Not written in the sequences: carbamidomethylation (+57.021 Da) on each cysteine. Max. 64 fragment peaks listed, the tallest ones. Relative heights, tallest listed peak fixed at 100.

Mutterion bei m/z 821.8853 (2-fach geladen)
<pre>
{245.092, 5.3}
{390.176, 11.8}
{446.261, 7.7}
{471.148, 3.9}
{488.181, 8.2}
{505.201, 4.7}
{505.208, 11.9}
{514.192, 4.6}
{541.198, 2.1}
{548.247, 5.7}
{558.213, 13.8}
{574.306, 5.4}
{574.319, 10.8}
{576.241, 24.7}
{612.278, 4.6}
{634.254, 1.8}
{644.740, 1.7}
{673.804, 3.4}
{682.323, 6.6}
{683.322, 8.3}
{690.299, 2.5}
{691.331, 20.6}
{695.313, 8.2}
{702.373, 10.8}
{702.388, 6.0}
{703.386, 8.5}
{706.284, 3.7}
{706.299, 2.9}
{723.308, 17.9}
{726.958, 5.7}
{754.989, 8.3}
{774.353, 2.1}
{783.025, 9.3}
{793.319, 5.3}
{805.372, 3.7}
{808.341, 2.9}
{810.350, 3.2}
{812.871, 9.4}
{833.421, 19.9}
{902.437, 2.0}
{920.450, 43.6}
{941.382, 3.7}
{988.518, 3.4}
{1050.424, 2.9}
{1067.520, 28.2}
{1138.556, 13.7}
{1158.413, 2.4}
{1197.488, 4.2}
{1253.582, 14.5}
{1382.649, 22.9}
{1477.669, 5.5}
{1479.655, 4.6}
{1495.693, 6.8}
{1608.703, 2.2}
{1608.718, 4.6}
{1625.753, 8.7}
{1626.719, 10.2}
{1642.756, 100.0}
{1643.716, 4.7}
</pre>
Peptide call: FNQDAFSMQQADLK, 0.99
Precursor mass error: +6.3 ppm; Cleavages seen: 10 of 13; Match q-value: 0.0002; Neutral mass: 1641.756 Da; Residues whose order the peaks leave open: A11-K14
Peak annotations: 1642.756 p, 920.450 y8, 1067.520 y9, 576.241 b5, 691.331 y12^2, 833.421 y7, 723.308 b6, 1253.582 y11, 1138.556 y10, 390.176 b3, 574.319 y5, 702.373 y6, 812.871 p-18^2, 488.181 b4-17, 695.313 a6, 446.261 y4, 1495.693 y13, 682.323 y12-18^2, 548.247 a5, 1477.669 y13-18, 245.092 b2-17, 793.319 b7-17, 505.201 b4, 1197.488 b10, 941.382 b8, 706.284 b6-17, 810.350 b7, 902.437 y8-18

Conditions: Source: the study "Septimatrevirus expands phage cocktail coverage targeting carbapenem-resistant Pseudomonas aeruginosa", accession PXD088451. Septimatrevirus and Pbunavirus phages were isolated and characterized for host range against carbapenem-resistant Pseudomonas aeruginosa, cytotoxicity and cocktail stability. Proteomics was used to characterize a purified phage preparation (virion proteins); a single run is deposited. Cleavage enzyme: trypsin. Instrument | timsTOF HT.